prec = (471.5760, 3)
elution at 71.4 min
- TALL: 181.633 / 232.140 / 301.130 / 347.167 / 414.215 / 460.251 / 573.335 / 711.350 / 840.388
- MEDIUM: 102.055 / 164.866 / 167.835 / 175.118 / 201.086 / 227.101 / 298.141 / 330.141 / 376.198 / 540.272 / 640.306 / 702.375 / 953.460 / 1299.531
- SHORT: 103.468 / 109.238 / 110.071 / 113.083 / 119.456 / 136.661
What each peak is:
mz,ion
347.167,y3
232.140,y2
460.251,y4
414.215,b3
301.130,b2
840.388,b7
573.335,y5
711.350,b6
330.141,y3-NH3
640.306,b5
102.055,imm E
953.460,b8
175.118,y1
227.101,int. PE
702.375,y6
298.141,int. PEA
201.086,int. EA
110.071,imm H
Candidate: YHLPEAELLN(deam)GR, probability 99%
Mods: deamidation on N10
Elemental formula: C63H97N17O20
Monoisotopic mass: 1411.7096 Da
Mass error: -2.4 ppm
Bond coverage: 9 of 11
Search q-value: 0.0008

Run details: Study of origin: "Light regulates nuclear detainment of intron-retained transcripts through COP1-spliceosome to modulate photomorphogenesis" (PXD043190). Organism(s): Arabidopsis thaliana. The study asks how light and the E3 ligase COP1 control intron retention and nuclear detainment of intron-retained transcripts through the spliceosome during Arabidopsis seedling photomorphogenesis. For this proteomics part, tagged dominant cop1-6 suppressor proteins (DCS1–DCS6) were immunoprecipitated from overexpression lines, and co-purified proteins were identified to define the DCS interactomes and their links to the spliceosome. Recorded for this sample: genotype: DCS1 overexpression (YFP tag); treatment: immunoprecipitation bait DCS1 (YFP tag). Cleavage enzyme: trypsin. MS instrument: Orbitrap Fusion | fragmentation: HCD.